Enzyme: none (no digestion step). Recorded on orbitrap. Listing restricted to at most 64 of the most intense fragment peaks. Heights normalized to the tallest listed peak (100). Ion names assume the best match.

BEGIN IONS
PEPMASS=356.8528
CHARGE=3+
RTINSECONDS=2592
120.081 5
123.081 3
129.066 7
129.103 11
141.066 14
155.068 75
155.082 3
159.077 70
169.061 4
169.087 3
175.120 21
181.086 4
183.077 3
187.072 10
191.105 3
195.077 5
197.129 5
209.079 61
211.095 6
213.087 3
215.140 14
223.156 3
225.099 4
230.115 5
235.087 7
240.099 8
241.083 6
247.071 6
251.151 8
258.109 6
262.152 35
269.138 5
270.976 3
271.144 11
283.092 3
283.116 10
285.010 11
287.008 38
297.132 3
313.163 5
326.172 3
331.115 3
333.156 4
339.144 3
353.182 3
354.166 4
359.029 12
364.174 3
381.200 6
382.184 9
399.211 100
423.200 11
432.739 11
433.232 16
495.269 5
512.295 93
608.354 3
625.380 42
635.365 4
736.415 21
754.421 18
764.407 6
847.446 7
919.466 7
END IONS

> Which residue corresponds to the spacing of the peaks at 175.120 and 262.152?
The two peaks differ by 87.032; this matches serine (S), residue mass 87.032.

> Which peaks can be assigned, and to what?
y1 +R 175.120
y2 +S 262.152
y3 +H 399.211
y4 +L 512.295
y5 +I 625.380
y6 +E 754.421
b2 +DA 187.072
y3-H2O 381.200
y3-NH3 382.184
y3-H2O++ 191.105
y4-NH3 495.269
y5-NH3 608.354
y6-H2O 736.415
y7-H2O++ 432.739
y7-NH3++ 433.232
b2-H2O 169.061
a2 159.077
internal LH-CO 223.156
internal HS 225.099
internal QE-CO 230.115
internal QE-H2O 240.099
internal LH 251.151
internal QE 258.109

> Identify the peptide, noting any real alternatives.
DAQEILHSR (secure, 99%)

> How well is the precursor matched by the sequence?
Theoretical m/z 356.8526; mass error +0.6 ppm.

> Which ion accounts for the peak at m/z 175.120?
The ion at m/z 175.120 is y1, corresponding to the last residue (R), charge 1+.

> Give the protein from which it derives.
Protein transport protein Sec23A (SEC23A, Q15436), residues 691 to 699.

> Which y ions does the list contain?
y1, y2, y3, y4, y5 and y6.